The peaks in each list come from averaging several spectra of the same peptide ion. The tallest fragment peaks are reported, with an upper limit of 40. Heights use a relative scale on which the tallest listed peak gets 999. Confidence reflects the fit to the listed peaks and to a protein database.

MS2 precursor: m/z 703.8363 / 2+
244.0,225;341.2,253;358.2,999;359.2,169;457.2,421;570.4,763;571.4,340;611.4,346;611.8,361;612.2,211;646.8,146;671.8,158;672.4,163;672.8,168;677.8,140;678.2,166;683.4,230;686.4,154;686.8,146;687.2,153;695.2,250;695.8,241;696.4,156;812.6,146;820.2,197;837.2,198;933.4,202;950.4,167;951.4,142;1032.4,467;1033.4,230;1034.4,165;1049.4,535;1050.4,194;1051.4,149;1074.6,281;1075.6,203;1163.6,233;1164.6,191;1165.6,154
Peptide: NAM(+15.99)DM(+15.99)EIIVNPK
How sure: 99%
Monoisotopic mass: 1405.6581 Da
Peak identities:
358.2 → y3+
570.4 → y5+
1049.4 → b9+
1032.4 → b9-NH3+
457.2 → y4+
611.4 → y10++
571.4 → y5+ 13C
1074.6 → y9+
341.2 → y3-NH3+
1163.6 → b10+
1033.4 → b9-NH3+ 13C
683.4 → y6+
244.0 → y2+
1075.6 → y9+ 13C
933.4 → b8-NH3+
837.2 → b7+
820.2 → b7-NH3+
1050.4 → b9+ 13C
1164.6 → b10+ 13C
359.2 → y3+ 13C
950.4 → b8+
646.8 → y11++
812.6 → y7+

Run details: The sample was obtained from Danio rerio. The fragments were produced by CID. Fragments were measured at unit resolution, so match them within 0.5 m/z.